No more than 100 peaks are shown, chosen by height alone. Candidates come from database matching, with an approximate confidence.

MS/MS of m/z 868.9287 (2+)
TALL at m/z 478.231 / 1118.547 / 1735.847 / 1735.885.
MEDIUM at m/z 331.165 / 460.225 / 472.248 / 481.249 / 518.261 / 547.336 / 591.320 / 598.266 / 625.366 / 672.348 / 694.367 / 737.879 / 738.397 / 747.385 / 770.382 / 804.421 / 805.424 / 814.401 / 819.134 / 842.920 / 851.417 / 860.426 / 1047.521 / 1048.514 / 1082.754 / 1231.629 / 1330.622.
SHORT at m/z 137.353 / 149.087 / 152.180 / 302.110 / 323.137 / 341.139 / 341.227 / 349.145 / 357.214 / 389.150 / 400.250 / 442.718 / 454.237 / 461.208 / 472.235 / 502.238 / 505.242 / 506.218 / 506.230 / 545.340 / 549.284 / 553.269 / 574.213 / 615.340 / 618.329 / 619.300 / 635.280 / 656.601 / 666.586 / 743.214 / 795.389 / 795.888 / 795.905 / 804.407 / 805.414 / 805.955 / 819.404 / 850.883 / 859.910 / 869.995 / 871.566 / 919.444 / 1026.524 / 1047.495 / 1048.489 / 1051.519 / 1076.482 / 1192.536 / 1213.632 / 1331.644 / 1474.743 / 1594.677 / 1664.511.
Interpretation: FN[Deamidated]SGVIAGADGSDKIER
Probability correct: 98%
Runners-up: n/a
Calculated mass: 1735.8377 Da
Neutral mass: 1735.843 Da
Peak assignments: 357.21: internal DKI; 389.15: b4-H2O; 460.23: y8++; 478.23: a5; 506.23: b5; 545.34: y4; 619.30: b6; 672.35: b7-H2O; 694.37: y14++; 737.88: y15++; 747.39: y6; 795.39: y16++; 795.89: y16++ isotope; 804.42: y7; 805.42: y7 isotope; 859.91: prec-H2O++; 860.43: prec-NH3++; 919.44: y8; 1047.50: y10; 1118.55: y11; 1213.63: y12-H2O; 1231.63: y12; 1474.74: y15

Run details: Sample: Chryseobacterium nematophagum. Experimental condition: material: culture supernatant (secreted proteins); time: overnight culture; extract: TCA precipitation. The digestion used trypsin. MS/MS acquired on timsTOF HT.